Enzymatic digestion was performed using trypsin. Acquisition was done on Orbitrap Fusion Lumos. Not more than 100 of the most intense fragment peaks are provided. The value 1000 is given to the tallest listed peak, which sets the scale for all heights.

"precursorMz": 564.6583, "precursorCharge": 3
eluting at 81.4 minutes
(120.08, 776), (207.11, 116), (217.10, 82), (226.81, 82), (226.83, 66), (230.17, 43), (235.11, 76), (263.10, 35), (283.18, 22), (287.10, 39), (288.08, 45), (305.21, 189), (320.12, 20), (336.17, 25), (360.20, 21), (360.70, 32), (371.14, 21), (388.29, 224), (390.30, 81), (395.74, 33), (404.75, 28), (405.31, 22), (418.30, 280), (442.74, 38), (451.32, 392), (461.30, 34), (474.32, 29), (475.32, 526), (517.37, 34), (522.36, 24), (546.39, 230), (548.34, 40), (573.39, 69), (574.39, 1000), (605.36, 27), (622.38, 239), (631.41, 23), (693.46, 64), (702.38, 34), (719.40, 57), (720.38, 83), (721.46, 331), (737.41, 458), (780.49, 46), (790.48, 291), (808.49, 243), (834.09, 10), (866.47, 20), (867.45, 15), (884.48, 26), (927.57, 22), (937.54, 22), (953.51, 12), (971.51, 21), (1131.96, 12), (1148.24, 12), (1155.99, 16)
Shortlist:
1. [TMTpro]-IGVFSFN[Deamidated]GNK[TMTpro] (confidence 0.99)
Mods: a TMTpro tag on the N-terminus, deamidation on N7 and a TMTpro tag on K10; Calculated mass: 1690.9540 Da; Matched intensity: 86%; Cleavages seen: 9 of 9; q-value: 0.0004; Precursor neutral mass: 1690.953 Da; Order taken from the database: none
Interpreted peaks: 451.32: y1 +K[TMTpro], 283.18: y2++ +N, 622.38: y3 +G, 737.41: y4 +N[Deamidated], 884.48: y5 +F, 442.74: y5++, 971.51: y6 +S, 418.30: b1 +[TMTpro]-I, 475.32: b2 +G, 574.39: b3 +V, 721.46: b4 +F, 808.49: b5 +S, 548.34: y2-NH3, 605.36: y3-NH3, 719.40: y4-H2O, 720.38: y4-NH3, 360.70: y4-NH3++, 867.45: y5-NH3, 953.51: y6-H2O, 790.48: b5-H2O, 937.54: b6-H2O, 390.30: a1, 546.39: a3, 693.46: a4, 207.11: int. FS-CO, 217.10: int. FS-H2O, 235.11: int. FS, 263.10: int. FN[Deamidated], 287.10: int. N[Deamidated]GN, 320.12: int. FN[Deamidated]G, 120.08: imm F, 305.21: cleaved tag